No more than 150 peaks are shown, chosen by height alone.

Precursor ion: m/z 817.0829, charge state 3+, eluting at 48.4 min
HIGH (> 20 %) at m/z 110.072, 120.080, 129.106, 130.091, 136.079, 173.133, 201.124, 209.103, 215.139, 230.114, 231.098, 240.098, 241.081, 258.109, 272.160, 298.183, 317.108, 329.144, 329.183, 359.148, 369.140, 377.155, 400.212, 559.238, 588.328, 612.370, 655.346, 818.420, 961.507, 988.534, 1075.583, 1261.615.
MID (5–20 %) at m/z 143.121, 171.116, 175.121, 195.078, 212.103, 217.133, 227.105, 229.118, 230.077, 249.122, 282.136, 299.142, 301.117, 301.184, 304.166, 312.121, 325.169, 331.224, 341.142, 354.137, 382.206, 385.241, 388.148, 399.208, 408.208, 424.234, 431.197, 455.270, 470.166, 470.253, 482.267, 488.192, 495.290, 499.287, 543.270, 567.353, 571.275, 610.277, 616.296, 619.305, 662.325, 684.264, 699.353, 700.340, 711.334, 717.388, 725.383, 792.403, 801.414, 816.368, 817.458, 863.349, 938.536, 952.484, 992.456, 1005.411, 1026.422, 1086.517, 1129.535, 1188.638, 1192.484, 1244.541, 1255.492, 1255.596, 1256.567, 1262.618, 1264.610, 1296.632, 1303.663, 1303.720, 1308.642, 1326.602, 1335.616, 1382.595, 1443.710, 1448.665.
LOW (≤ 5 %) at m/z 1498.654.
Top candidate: LGITQVFSDNADLSGITEQEALK
ID confidence: strong, 90%
Mods: none | Formula: C106H173N27O39 | Monoisotopic mass: 2448.2384 Da | Protein: Alpha-1-antitrypsin (Q28666) | Residues the ladder does not order: L1-G2, I3-T4, Q5-V6, F7-D9, N10-A11, G15-T17, Q19-K23
Labelled peaks:
120.080	F immonium
143.121	a(2)
171.116	b(2)
272.160	internal GIT
301.117	internal DNA
317.108	internal SDN
329.144	internal QEA
329.183	internal TQV
385.241	b(4)
388.148	internal SDNA
495.290	b(5)-H2O
588.328	y(5)
612.370	b(6)
699.353	y(6)-H2O
700.340	y(6)-NH3
717.388	y(6)
801.414	y(7)-NH3
961.507	b(9)
988.534	y(9)
1075.583	y(10)
1129.535	b(11)-NH3
1188.638	y(11)
1261.615	b(12)
1262.618	b(12) 13C
1303.663	y(12)
1443.710	b(14)-H2O

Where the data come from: The sample was prepared from Oryctolagus cuniculus. The study asks whether 18 generations of selection for daily weight gain in a paternal rabbit line changed semen traits, the seminal plasma and sperm proteome, and fertility, by comparing two groups re-derived from vitrified embryos. These runs form a spectral library: a pool of seminal plasma from both groups, split into gel slices and run in data-dependent mode to support later SWATH quantification. Proteolysis: trypsin. Spectra from TripleTOF 5600.